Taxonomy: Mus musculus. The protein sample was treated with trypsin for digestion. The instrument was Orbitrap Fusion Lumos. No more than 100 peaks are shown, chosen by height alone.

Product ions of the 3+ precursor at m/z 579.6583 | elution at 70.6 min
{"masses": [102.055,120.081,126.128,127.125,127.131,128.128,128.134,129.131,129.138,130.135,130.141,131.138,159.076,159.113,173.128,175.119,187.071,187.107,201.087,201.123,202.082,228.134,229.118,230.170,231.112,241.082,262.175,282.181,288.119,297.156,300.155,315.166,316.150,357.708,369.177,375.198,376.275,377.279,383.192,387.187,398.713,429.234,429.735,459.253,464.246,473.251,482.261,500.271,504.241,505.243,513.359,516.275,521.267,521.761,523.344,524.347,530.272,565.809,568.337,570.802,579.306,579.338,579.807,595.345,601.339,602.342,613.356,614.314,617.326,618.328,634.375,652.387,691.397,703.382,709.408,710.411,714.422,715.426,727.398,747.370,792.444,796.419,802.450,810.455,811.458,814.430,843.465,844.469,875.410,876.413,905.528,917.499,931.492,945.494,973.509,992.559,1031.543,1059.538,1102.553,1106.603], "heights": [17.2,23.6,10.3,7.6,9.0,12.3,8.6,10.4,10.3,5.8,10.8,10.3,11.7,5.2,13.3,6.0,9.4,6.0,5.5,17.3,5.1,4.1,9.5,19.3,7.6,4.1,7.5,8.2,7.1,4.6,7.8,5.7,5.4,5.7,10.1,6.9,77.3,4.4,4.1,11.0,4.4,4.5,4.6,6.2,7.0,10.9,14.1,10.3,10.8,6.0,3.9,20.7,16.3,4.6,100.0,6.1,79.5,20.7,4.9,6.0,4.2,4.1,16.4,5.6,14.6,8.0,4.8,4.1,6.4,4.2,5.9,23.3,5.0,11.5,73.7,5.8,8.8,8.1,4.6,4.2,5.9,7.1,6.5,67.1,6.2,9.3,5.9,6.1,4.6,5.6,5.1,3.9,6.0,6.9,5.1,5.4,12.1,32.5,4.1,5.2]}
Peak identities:
- 376.275: y_1+ +K(+229.16)
- 523.344: y_2+ +F
- 262.175: y_2++
- 652.387: y_3+ +E
- 709.408: y_4+ +G
- 810.455: y_5+ +T
- 201.123: b_2+ +LS
- 429.234: b_4+ +VE
- 500.271: b_5+ +A
- 613.356: b_6+ +L
- 727.398: b_7+ +N
- 814.430: b_8+ +S
- 634.375: y_3-H2O+
- 691.397: y_4-H2O+
- 792.444: y_5-H2O+
- 905.528: y_6-H2O+
- 992.559: y_7-H2O+
- 1106.603: y_8-H2O+
- 282.181: b_3-H2O+
- 482.261: b_5-H2O+
- 595.345: b_6-H2O+
- 796.419: b_8-H2O+
- 173.128: a_2+
- 159.076: int. TG
- 159.113: int. SV-CO
- 187.071: int. GE
- 187.107: int. SV
- 201.087: int. EA
- 202.082: int. NS
- 228.134: int. LN
- 229.118: int. VE
- 288.119: int. TGE
- 297.156: int. LNS-H2O
- 300.155: int. VEA
- 315.166: int. LNS
- 316.150: int. SVE
- 387.187: int. SVEA
- 102.055: Imm-E
- 120.081: Imm-F
- 230.170: tag ion
- 126.128: tag reporter
- 127.125: tag reporter
- 127.131: tag reporter
- 128.128: tag reporter
- 128.134: tag reporter
- 129.131: tag reporter
- 129.138: tag reporter
- 130.135: tag reporter
- 130.141: tag reporter
- 131.138: tag reporter
- 377.279: y_1+ iso1
- 524.347: y_2+ iso1
- 710.411: y_4+ iso1
- 811.458: y_5+ iso1
Plausible peptides:
1) LSVEALNSLTGEFK(+229.16) (99%)
Modified residues: a TMT 6/10/11-plex tag on K14
Elemental formula: C75[13C]4H130N17[15N]O25
Calculated monoisotopic mass: 1735.9559 Da
Mass error: -1.6 ppm
Intensity explained: 63%
Bonds covered: 11 of 13
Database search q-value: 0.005
Protein's organism: Mus musculus
Measured neutral mass: 1735.953 Da
Order not fixed by the main ion series: L1-S2, V3-E4